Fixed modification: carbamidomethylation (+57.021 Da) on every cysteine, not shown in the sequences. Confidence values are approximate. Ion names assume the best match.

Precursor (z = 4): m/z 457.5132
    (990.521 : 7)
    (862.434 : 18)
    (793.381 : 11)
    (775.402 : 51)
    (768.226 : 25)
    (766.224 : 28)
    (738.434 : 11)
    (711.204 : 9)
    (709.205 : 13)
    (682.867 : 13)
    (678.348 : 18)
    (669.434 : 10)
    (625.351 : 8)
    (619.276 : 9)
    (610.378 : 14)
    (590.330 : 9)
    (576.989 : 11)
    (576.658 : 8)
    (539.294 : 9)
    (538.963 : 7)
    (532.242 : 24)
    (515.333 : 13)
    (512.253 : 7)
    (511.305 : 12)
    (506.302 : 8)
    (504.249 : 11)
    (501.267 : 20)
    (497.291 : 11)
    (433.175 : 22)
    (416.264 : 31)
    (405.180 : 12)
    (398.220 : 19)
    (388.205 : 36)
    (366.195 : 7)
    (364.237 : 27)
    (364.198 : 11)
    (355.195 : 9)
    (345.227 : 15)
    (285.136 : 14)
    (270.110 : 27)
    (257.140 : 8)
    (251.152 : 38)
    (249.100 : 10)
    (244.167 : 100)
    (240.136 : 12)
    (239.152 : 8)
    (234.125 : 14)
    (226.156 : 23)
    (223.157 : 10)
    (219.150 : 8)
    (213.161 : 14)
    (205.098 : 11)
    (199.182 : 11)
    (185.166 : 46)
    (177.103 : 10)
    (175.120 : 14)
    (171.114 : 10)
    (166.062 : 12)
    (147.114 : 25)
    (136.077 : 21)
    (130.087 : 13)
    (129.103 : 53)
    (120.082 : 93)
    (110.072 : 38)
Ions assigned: {"147.114": "y_1 +K", "244.167": "y_2 +P", "506.302": "y_4 +YV", "678.348": "y_6 +GD", "775.402": "y_7 +P", "388.205": "y_7++", "862.434": "y_8 +S", "682.867": "y_12++", "501.267": "y_13+++ +H", "538.963": "y_14+++ +L", "576.658": "y_15+++ +L", "213.161": "b_2 +VL", "610.378": "b_5 +LHF", "129.103": "y_1-H2O", "130.087": "y_1-NH3", "226.156": "y_2-H2O", "185.166": "a_2", "223.157": "int. LH-CO", "251.152": "int. LH", "257.140": "int. HF-CO", "270.110": "int. PGD", "285.136": "int. HF", "364.237": "int. LLH", "398.220": "int. LHF", "433.175": "int. PGDY", "497.291": "int. LHFV", "511.305": "int. LLHF", "532.242": "int. PGDYV", "110.072": "immonium H", "120.082": "immonium F", "136.077": "immonium Y", "539.294": "y_14+++ isotope", "576.989": "y_15+++ isotope"}
Best hit: VLLHFVQKSPGDYVPK - secure
Calculated mass: 1826.0091 Da | Intensity explained: 69% | Bonds covered: 11 of 15 | Taxon: Homo sapiens | Precursor neutral mass: 1826.024 Da

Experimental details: Material from Homo sapiens was analysed. Digestion: trypsin. Frag. method: HCD.